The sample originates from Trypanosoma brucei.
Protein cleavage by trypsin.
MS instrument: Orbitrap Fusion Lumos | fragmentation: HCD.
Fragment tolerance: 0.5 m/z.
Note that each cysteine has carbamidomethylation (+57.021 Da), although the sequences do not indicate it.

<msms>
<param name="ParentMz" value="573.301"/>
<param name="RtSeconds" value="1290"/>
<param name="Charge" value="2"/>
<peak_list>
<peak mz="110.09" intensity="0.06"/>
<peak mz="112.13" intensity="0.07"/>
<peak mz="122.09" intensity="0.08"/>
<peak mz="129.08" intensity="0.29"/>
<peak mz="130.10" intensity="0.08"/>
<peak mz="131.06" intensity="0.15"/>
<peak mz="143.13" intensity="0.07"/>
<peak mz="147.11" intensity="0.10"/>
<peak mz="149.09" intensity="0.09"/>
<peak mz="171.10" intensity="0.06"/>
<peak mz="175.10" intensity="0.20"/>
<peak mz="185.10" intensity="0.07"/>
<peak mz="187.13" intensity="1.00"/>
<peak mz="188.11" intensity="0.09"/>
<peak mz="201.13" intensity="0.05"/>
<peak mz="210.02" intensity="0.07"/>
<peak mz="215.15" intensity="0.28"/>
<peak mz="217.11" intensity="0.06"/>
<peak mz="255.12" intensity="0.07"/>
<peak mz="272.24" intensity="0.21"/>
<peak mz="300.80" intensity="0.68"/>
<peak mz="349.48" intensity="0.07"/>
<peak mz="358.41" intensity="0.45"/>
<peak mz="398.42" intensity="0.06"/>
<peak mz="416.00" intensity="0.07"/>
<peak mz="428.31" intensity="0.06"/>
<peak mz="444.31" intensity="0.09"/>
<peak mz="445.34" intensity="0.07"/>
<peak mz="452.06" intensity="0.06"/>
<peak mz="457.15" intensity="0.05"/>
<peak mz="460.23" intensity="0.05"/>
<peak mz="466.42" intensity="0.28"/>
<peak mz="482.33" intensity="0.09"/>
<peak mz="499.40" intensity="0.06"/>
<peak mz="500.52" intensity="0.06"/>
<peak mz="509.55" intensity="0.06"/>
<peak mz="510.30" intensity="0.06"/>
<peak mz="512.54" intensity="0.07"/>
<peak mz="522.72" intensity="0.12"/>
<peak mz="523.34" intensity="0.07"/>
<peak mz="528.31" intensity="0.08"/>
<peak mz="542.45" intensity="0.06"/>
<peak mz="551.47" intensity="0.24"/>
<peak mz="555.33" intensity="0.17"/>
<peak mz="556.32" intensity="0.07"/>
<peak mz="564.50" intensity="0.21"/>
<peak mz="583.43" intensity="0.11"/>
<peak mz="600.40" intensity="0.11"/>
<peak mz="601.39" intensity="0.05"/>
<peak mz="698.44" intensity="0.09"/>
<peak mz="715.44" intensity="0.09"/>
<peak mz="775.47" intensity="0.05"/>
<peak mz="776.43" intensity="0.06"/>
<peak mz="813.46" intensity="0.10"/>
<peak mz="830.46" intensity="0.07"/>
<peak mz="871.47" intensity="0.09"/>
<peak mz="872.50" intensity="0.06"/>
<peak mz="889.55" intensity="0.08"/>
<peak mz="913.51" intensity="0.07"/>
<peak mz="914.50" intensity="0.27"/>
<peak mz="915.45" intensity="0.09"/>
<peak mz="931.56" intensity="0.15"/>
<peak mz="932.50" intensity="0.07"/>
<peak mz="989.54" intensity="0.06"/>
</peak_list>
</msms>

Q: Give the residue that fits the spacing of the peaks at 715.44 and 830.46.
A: Difference 115.02, in line with aspartate (D) (residue mass 115.03).

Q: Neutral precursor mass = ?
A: 1144.587 Da, found by subtracting 1.00728 from the m/z and multiplying the difference by 2.

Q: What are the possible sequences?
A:
1. TLTDDTARPR, almost certain

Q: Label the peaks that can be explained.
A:
y(1): 175.10
a(2): 187.13
b(2): 215.15
y(2)-NH3: 255.12
y(2): 272.24
y(5) 2+: 300.80
y(6) 2+: 358.41
y(3): 428.31
y(8) 2+: 466.42
y(4)-NH3: 482.33
y(4): 499.40
y(9) 2+: 522.72
b(5)-H2O: 528.31
precursor-H2O 2+: 564.50
y(5)-NH3: 583.43
y(5): 600.40
y(5) isotope: 601.39
y(6)-NH3: 698.44
y(6): 715.44
y(7)-NH3: 813.46
y(7): 830.46
y(8)-H2O: 913.51
y(8)-NH3: 914.50
y(8)-NH3 isotope: 915.45
y(8): 931.56
y(8) isotope: 932.50